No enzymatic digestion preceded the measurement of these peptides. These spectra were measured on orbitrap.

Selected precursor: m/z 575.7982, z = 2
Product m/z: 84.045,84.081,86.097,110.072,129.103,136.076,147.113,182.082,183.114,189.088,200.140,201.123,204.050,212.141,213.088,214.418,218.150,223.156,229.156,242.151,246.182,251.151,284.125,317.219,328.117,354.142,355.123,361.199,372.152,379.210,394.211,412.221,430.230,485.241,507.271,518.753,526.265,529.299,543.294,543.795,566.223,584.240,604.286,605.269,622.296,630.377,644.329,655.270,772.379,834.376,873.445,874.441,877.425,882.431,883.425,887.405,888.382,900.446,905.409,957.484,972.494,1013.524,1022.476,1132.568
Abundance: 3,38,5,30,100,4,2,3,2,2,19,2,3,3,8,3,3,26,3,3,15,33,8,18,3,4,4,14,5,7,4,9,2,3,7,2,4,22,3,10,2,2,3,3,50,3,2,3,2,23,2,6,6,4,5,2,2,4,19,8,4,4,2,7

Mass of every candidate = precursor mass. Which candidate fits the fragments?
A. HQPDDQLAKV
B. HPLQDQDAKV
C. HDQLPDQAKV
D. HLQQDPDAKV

The peptide is HLQQDPDAKV (D).

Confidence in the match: 0.99
Assigned peaks: 622.296 = b5 | 84.081 = imm K-NH3 | 251.151 = b2 | 110.072 = imm H | 223.156 = a2 | 834.376 = b7 | 529.299 = y5 | 200.140 = int AK | 905.409 = b8 | 317.219 = y3 | 246.182 = y2 | 361.199 = b3-H2O | 412.221 = int PDAK | 213.088 = int DP | 284.125 = int PDA | 379.210 = b3 | 507.271 = b4 | 877.425 = a8 | 372.152 = int QQD | 883.425 = y8-NH3 | 86.097 = imm L/I | 900.446 = y8 | 1013.524 = y9 | 882.431 = y8-H2O | 242.151 = int LQ | 604.286 = b5-H2O | 229.156 = y2-NH3 | 605.269 = b5-NH3 | 84.045 = imm Q-NH3 | 328.117 = int DPD | 888.382 = b8-NH3 | 644.329 = y6 | 772.379 = y7 | 887.405 = b8-H2O